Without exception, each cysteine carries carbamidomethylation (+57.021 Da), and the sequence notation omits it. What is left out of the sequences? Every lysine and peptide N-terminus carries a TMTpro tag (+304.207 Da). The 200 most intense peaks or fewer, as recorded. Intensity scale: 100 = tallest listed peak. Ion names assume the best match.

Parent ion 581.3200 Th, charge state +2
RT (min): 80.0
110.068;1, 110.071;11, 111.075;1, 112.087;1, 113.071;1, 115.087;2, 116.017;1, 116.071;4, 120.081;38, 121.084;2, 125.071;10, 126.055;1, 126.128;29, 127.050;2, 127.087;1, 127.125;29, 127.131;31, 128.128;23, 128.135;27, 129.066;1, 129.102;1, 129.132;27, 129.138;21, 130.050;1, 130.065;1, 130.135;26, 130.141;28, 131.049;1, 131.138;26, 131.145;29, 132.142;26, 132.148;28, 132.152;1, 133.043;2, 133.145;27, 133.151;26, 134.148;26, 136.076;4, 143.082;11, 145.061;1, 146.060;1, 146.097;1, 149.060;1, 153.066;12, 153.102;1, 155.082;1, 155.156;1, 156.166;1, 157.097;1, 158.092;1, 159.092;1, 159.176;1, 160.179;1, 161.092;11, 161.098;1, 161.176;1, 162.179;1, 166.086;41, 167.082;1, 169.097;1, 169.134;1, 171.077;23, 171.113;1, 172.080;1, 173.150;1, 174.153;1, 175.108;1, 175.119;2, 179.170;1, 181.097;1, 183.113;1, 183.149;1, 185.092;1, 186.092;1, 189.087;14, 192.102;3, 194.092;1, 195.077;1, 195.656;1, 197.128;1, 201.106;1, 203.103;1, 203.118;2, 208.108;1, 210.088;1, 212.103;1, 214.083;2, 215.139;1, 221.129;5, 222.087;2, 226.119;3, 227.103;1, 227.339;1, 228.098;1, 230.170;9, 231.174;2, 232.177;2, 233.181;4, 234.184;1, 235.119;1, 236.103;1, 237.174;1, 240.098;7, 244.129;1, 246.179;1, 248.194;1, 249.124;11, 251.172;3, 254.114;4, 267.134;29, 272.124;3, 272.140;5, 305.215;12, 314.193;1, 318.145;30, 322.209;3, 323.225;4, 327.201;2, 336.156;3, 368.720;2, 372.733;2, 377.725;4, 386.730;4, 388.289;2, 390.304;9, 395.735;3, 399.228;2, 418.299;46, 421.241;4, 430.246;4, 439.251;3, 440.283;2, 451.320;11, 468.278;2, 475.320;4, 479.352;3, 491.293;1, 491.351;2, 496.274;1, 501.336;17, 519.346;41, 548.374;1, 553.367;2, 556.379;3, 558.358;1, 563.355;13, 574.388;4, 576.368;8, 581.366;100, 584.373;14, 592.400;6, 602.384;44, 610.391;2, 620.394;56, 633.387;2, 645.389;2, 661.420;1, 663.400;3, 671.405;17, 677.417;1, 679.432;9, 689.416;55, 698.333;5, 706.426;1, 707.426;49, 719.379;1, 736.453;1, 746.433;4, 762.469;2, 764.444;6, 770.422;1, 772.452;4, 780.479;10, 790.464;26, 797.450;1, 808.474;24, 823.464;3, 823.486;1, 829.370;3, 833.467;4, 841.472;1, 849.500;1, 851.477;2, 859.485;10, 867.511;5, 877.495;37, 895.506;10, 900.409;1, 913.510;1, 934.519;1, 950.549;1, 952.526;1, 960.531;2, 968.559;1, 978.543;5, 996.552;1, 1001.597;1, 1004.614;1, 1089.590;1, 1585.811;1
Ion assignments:
y1	166.086
y2	267.134
b1	418.299
b2	519.346
b3	620.394
b4	707.426
b5	808.474
b6	895.506
b7	996.552
y2-H2O	249.124
y3-H2O	336.156
b2-H2O	501.336
b3-H2O	602.384
b4-H2O	689.416
b5-H2O	790.464
b6-H2O	877.495
b7-H2O	978.543
a1	390.304
a2	491.351
a3	592.400
a4	679.432
a5	780.479
a6	867.511
a7	968.559
internal TS-CO	161.092
internal TS-H2O	171.077
internal TT-CO	175.108
internal TT-H2O	185.092
internal TS	189.087
internal TT	203.103
F immonium	120.081
intact tag	305.215
reporter ion	126.128
reporter ion	127.125
reporter ion	127.131
reporter ion	128.128
reporter ion	128.135
reporter ion	129.132
reporter ion	129.138
reporter ion	130.135
reporter ion	130.141
reporter ion	131.138
reporter ion	131.145
reporter ion	132.142
reporter ion	132.148
reporter ion	132.152
reporter ion	133.145
reporter ion	133.151
reporter ion	134.148
F immonium 13C	121.084
internal TS-H2O 13C	172.080
Candidates:
* LTTSTSTF	0.99
Chemical formula: C45[13C]7H85N9[15N]2O18
Calculated mass: 1160.6250 Da
Mass error: +0.4 ppm
Explained intensity: 69%
Cleavages seen: 7 of 7
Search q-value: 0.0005
From protein: BCL2 interacting protein 3 (Bnip3, Q9ET45)
Taxon: Rattus norvegicus
Observed mass: 1160.625 Da
Residues whose order the peaks leave open: none

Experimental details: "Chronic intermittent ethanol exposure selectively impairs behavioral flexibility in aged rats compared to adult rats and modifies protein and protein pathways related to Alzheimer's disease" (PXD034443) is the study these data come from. Organism of origin: Rattus norvegicus. Sample details: material: hippocampus; time: young adult (8 weeks old at start); tmt mix: ethanol gavage and water gavage rats; fraction: 4. Enzyme: trypsin. The mass spectrometer was Q Exactive HF.